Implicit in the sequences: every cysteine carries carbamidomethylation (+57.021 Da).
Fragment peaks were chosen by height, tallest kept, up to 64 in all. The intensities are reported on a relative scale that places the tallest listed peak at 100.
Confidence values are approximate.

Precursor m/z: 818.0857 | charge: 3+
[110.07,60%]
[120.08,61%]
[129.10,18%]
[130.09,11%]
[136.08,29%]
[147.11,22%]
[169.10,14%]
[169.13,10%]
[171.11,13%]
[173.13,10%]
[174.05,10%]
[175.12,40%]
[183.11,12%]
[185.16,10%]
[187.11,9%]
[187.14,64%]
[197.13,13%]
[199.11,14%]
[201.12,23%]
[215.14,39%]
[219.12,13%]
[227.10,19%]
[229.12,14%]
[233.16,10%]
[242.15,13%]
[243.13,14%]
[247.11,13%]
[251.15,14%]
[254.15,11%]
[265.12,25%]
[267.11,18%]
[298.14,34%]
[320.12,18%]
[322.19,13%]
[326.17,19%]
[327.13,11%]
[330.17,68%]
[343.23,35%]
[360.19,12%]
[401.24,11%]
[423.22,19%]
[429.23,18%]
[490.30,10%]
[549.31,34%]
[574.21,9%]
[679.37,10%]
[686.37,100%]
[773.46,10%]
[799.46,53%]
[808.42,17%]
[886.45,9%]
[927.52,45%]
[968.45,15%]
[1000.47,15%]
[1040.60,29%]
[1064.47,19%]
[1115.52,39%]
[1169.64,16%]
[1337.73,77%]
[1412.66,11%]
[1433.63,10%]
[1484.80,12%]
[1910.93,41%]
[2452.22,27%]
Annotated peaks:
175.12,y1 +R
322.19,y2 +F
549.31,y4 +NI
686.37,y5 +H
799.46,y6 +L
927.52,y7 +Q
1040.60,y8 +L
1169.64,y9 +E
1337.73,y11 +PA
1484.80,y12 +F
1910.93,y15 +HEC
215.14,b2 +TL
330.17,b3 +D
429.23,b4 +V
679.37,b6 +IH
808.42,b7 +E
968.45,b8 +C
1115.52,b9 +F
1412.66,b12 +PAE
197.13,b2-H2O
187.14,a2
401.24,a4
169.10,PA internal
201.12,LD-CO internal
229.12,LD internal
242.15,LQ internal
243.13,EL internal
251.15,IH internal
267.11,HE internal
298.14,PAE internal
574.21,HECF internal
110.07,imm H
120.08,imm F
Possible identities:
#1 TLDVIHECFPAELQLHNIFR 99%
Mods: only the fixed ones
Theoretical neutral mass: 2451.2369 Da
Mass error: -0.7 ppm
Intensity explained: 69%
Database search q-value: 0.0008

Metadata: Organisms in this study: Spodoptera frugiperda and Trichoplusia ni. Experimental condition: strain: Sf21; material: cells; extract: tryptic peptides, high pH reversed-phase prefractionated; method: MaxQuant Andromeda peak list, HCD FTMS. Enzyme used for proteolysis: trypsin. Charge deconvolution was applied to those fragments whose charge was readable.